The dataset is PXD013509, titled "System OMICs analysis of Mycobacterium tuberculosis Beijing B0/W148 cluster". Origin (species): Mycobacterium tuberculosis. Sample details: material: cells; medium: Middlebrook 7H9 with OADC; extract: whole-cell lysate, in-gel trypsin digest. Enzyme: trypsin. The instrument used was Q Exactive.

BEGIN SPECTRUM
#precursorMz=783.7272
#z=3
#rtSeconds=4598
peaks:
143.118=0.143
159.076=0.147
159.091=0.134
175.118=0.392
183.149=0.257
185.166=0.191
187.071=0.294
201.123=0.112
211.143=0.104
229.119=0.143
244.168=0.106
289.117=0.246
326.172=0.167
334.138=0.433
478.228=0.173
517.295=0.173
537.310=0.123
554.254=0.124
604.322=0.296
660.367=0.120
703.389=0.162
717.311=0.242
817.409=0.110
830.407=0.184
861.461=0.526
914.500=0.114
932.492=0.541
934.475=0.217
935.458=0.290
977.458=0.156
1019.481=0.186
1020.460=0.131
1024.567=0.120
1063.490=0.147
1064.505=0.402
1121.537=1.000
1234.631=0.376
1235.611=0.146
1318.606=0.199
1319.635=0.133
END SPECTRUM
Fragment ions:
- imm. W, 159.091
- y1, 175.118
- b4, 478.228
- y4, 517.295
- y5, 604.322
- y6, 703.389
- b7, 817.409
- y8, 861.461
- y9-H2O, 914.500
- y9, 932.492
- b9, 1019.481
- b12, 1318.606
Suggested sequence: KYDAPLESDIDAVAGTVSGWVR (prob. 90%)
Cleavages seen: 10 of 21; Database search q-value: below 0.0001; From protein: Putative acetolactate synthase large subunit IlvX (ilvX, O53554); Protein's organism: Mycobacterium tuberculosis
Likely co-fragmented peptide: DAFLGSFLYEYSR (2+, m/z 784.37): b2 187.071, b3 334.138, y4 554.254, y6 830.407, y8 1064.505